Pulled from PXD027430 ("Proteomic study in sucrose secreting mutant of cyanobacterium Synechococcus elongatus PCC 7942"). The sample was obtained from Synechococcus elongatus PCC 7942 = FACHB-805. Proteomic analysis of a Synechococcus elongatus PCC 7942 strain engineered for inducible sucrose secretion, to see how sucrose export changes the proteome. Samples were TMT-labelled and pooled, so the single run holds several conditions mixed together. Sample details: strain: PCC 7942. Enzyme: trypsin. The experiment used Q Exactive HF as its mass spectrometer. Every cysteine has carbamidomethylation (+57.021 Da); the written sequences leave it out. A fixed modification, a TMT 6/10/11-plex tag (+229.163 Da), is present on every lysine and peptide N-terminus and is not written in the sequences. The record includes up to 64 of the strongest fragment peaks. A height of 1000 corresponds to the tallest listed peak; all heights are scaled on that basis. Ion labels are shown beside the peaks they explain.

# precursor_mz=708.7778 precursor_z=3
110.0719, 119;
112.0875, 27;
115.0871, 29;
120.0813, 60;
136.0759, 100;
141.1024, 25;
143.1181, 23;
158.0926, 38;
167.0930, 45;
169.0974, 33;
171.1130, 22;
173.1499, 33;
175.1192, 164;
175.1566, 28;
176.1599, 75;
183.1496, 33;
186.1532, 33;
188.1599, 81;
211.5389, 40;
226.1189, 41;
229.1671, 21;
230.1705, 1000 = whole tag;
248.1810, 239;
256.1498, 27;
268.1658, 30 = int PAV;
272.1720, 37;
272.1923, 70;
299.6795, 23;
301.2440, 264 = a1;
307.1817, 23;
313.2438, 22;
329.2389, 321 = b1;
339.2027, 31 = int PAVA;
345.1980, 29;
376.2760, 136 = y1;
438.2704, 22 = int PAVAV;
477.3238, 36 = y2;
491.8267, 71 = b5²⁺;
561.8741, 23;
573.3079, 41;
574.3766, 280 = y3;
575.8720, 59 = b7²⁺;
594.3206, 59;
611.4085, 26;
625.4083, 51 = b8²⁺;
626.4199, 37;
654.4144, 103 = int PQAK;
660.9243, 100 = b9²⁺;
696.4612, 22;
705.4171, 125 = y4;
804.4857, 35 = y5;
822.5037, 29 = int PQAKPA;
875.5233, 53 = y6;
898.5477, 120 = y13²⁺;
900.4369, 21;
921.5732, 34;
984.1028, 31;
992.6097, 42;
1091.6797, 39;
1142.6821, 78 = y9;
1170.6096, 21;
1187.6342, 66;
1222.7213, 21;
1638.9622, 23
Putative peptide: VPQAKPAVAVMPTK [99%]
Modifications: only the fixed ones | Error: +0.3 ppm | Explained intensity: 59% | Cleavages seen: 9 of 13 | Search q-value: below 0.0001 | Observed mass: 2123.312 Da | Residues whose order the peaks leave open: P2-K5, P6-A7